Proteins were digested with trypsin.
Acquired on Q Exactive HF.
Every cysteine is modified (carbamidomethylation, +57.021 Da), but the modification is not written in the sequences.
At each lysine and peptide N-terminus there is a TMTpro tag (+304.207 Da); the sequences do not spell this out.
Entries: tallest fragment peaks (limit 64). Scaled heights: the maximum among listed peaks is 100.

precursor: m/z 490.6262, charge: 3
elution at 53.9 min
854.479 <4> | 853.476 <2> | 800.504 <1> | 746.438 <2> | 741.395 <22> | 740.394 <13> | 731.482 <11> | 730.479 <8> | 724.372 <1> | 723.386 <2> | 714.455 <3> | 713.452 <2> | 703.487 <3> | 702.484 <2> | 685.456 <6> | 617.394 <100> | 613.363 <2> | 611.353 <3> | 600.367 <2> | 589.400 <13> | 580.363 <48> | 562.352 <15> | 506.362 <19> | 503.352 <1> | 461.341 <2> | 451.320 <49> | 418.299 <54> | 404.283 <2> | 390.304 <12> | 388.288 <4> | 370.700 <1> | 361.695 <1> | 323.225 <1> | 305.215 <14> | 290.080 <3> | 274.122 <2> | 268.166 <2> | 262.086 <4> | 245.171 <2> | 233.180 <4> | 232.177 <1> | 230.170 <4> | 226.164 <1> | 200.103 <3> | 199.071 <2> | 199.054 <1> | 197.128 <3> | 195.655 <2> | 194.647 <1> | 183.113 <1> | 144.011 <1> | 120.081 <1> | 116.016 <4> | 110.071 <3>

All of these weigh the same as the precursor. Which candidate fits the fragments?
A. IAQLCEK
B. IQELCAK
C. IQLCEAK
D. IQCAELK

A, which is IAQLCEK.

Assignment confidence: 0.95
Marked peaks: [(200.103, "internal AQ"), (226.164, "y1++"), (262.086, "internal CE-CO"), (274.122, "internal LC"), (290.080, "internal CE"), (305.215, "intact tag"), (361.695, "y3-H2O++"), (370.700, "y3++"), (390.304, "a1"), (418.299, "b1"), (451.320, "y1"), (461.341, "a2"), (562.352, "y2-H2O"), (580.363, "y2"), (589.400, "a3"), (600.367, "b3-NH3"), (617.394, "b3"), (702.484, "a4"), (713.452, "b4-NH3"), (730.479, "b4"), (740.394, "y3"), (853.476, "y4")]